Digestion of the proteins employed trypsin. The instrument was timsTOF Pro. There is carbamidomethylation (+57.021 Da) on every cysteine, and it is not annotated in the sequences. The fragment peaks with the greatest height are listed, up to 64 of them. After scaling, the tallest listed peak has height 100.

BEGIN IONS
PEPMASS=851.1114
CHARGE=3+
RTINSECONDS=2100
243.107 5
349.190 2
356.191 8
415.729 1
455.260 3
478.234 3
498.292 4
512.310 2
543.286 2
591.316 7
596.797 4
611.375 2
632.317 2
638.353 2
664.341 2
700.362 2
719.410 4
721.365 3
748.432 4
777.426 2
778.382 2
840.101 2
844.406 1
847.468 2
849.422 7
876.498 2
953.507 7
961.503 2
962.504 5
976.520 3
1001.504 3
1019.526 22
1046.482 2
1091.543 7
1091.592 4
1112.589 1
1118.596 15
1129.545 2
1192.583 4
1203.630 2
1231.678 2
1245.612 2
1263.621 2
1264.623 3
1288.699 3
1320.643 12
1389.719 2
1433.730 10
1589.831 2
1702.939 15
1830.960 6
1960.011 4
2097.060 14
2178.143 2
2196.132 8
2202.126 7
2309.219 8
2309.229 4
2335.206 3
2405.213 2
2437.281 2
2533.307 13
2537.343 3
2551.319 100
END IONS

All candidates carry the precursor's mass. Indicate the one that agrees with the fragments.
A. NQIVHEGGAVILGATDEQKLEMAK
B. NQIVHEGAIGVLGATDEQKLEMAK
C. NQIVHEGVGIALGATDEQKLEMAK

NQIVHEGAIGVLGATDEQKLEMAK, choice B. Looking at matched b and y ions, we get 28 for A, 32 for B and 28 for C.

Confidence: 99%
Ion assignments: 243.107 -> b_2, 349.190 -> y_3, 356.191 -> b_3, 415.729 -> y_7-NH3²⁺, 455.260 -> b_4, 478.234 -> y_4, 591.316 -> y_5, 596.797 -> y_10²⁺, 632.317 -> y_11²⁺, 719.410 -> y_6, 721.365 -> b_6, 778.382 -> b_7, 847.468 -> y_7, 849.422 -> b_8, 962.504 -> b_9, 976.520 -> y_8, 1001.504 -> b_10-H2O, 1019.526 -> b_10, 1091.543 -> y_9, 1118.596 -> b_11, 1192.583 -> y_10, 1231.678 -> b_12, 1245.612 -> y_11-H2O, 1263.621 -> y_11, 1264.623 -> y_11 iso1, 1288.699 -> b_13, 1320.643 -> y_12, 1433.730 -> y_13, 1589.831 -> y_15, 1830.960 -> y_18, 1960.011 -> y_19, 2097.060 -> y_20, 2178.143 -> y_21-H2O, 2196.132 -> y_21, 2309.219 -> y_22, 2405.213 -> b_23, 2437.281 -> y_23, 2551.319 -> precursor
Likely co-fragmented peptide: VVIDAIHPEVAVAPDR (2+, m/z 850.97): 498.292 -> b_5, 611.375 -> b_6, 748.432 -> b_7, 953.507 -> y_9, 1389.719 -> y_13